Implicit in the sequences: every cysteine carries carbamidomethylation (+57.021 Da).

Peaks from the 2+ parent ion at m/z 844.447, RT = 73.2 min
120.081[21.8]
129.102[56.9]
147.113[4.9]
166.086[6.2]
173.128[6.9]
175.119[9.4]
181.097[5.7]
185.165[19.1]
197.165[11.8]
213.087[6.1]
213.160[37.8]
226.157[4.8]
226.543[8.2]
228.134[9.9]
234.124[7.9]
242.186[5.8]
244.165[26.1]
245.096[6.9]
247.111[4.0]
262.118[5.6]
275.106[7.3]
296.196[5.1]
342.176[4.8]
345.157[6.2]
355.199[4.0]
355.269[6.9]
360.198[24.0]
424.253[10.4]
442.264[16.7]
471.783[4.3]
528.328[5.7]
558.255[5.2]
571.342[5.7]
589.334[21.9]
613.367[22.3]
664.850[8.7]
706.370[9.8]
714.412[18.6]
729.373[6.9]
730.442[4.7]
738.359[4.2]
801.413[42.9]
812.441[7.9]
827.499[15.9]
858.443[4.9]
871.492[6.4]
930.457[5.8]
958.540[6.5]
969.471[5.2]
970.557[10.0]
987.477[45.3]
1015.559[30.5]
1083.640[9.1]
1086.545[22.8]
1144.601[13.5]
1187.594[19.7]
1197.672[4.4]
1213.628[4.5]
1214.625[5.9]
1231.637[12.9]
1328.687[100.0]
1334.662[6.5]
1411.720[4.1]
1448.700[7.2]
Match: IVM[+15.9949]PSEGMLTPIVER [90%]
Calculated mass: 1686.8685 Da
Matched intensity: 42%
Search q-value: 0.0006
Protein: DUF4912 domain-containing protein (Ferpe_1205, H9UCQ0)
Residues: 218-232
Observed mass: 1686.879 Da
Order taken from the database: I1-V2, P11-E14
Marked peaks: 1328.687 y(12); 213.160 b(2); 1015.559 y(9); 360.198 b(3); 613.367 y(5); 185.165 a(2); 714.412 y(6); 827.499 y(7); 1144.601 y(10); 1231.637 y(11); 706.370 y(13)-CH4SO++; 175.119 y(1); 664.850 y(12)++; 812.441 p-CH4SO++; 958.540 y(8); 1214.625 y(11)-H2O iso1; 296.196 b(3)-CH4SO; 1213.628 y(11)-H2O; 738.359 y(13)++; 1411.720 y(13)-CH4SO

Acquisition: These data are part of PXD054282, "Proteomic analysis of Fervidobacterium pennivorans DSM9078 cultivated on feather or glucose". organism=Fervidobacterium pennivorans DSM 9078. Experimental condition: strain: DSM 9078; genome: CP003260. Digestion was done with trypsin. Acquired on Orbitrap Exploris 480.